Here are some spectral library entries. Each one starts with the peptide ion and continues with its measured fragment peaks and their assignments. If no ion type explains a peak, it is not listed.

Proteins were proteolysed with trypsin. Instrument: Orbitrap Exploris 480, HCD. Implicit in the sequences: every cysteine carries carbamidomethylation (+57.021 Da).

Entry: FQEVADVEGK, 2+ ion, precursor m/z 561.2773
120.081	100	F immonium
129.102	47	y1-H2O
130.086	13	y1-NH3
147.113	23	y1
204.134	11	y2
276.132	14	b2
333.178	11	y3
432.248	8	y4
618.306	13	y6
846.415	15	y8
Conf.: 0.99

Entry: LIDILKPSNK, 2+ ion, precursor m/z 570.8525
129.101	100	y1-H2O
130.085	12	y1-NH3
147.112	24	y1
199.179	50	a2
227.174	13	b2
342.200	21	b3
445.238	34	y4
573.332	10	y5
686.420	10	y6
799.504	6	y7
914.524	28	y8
Conf.: 0.99

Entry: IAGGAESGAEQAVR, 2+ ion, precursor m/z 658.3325
129.066	11	AG internal
157.133	56	a2
158.092	10	y1-NH3
171.113	8	AV internal
173.092	6	AE-CO internal
175.119	54	y1
185.128	45	b2
186.087	36	AGG internal
201.087	15	AE internal
242.150	8	b3
257.125	30	AGGA internal
271.176	6	a4
299.171	11	b4
315.130	13	GGAE internal
342.211	10	a5
345.225	9	y3
370.205	7	b5
386.165	9	GAEQ internal
473.283	12	y4
557.265	7	y12-H2O²⁺
602.328	17	y5
673.363	15	y6
730.382	54	y7
817.414	100	y8
928.455	13	y9-H2O
946.453	65	y9
1017.488	19	y10
1074.522	21	y11
1131.537	83	y12
1202.567	34	y13
Conf.: 0.99